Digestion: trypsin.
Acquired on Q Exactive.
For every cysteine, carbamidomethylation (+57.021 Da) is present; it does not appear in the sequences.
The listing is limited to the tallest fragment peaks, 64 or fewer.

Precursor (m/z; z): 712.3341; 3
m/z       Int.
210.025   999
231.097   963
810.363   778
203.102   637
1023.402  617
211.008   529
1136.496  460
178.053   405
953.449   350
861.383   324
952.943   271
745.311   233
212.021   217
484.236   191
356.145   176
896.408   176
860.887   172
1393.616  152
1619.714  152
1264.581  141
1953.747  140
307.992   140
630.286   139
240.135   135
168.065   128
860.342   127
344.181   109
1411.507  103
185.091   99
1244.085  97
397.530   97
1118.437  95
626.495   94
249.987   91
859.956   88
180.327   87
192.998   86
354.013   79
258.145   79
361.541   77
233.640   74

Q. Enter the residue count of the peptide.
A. Its length is 17 residues.

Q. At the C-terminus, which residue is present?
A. Residue: arginine (R).

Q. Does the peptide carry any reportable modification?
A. No, none to report.

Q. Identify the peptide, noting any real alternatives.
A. TEIATPEEKIYDDEYYR, probability 99%

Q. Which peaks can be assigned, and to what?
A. {"203.102": "a2", "231.097": "b2", "240.135": "int(EK-H2O)", "258.145": "int(EK)", "344.181": "b3", "356.145": "int(PEE)", "484.236": "int(PEEK)", "630.286": "y4", "745.311": "y5", "810.363": "y12++", "860.342": "y6", "860.887": "y13++", "861.383": "y13++ isotope", "896.408": "y14++", "952.943": "y15++", "953.449": "y15++ isotope", "1023.402": "y7", "1136.496": "y8", "1264.581": "y9", "1393.616": "y10", "1619.714": "y12"}

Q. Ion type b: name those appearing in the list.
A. b2 and b3.

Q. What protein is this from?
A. Enoyl-CoA hydratase/isomerase domain-containing protein (C3747_85g224, A0A2V2WJM7, Trypanosoma cruzi), residues 1083 to 1099; the same sequence is also encoded elsewhere (other genes: 3).

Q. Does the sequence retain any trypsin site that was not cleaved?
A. 1 altogether: after K9.